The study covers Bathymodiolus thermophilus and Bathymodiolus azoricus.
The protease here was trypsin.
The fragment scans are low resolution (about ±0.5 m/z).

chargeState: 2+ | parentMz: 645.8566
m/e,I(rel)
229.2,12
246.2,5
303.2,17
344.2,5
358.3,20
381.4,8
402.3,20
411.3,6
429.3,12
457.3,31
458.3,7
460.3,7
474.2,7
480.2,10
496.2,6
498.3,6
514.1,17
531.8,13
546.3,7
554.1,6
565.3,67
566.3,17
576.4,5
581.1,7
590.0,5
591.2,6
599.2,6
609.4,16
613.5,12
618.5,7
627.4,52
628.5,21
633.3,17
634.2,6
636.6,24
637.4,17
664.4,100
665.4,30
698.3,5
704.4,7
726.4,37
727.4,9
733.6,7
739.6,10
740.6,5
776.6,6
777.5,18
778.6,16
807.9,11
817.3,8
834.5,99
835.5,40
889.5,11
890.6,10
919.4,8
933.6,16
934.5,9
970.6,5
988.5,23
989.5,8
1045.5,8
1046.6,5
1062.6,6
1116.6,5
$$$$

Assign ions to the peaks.
- 246.2: y2 +AR
- 303.2: y3 +G
- 402.3: y4 +V
- 565.3: y5 +Y
- 664.4: y6 +V
- 777.5: y7 +I
- 834.5: y8 +G
- 933.6: y9 +V
- 1062.6: y10 +E
- 531.8: y10++
- 229.2: b2 +LD
- 358.3: b3 +E
- 457.3: b4 +V
- 514.1: b5 +G
- 627.4: b6 +I
- 726.4: b7 +V
- 889.5: b8 +Y
- 988.5: b9 +V
- 1045.5: b10 +G
- 1116.6: b11 +A
- 496.2: b5-H2O
- 609.4: b6-H2O
- 970.6: b9-H2O
- 429.3: a4
- 458.3: b4 13C
- 566.3: y5 13C
- 628.5: b6 13C
- 665.4: y6 13C
- 727.4: b7 13C
- 835.5: y8 13C
- 934.5: y9 13C
- 989.5: b9 13C
- 1046.6: b10 13C

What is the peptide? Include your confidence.
LDEVGIVYVGAR 99%

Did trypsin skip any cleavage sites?
Count: 0.

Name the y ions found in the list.
y2, y3, y4, y5, y6, y7, y8, y9 and y10.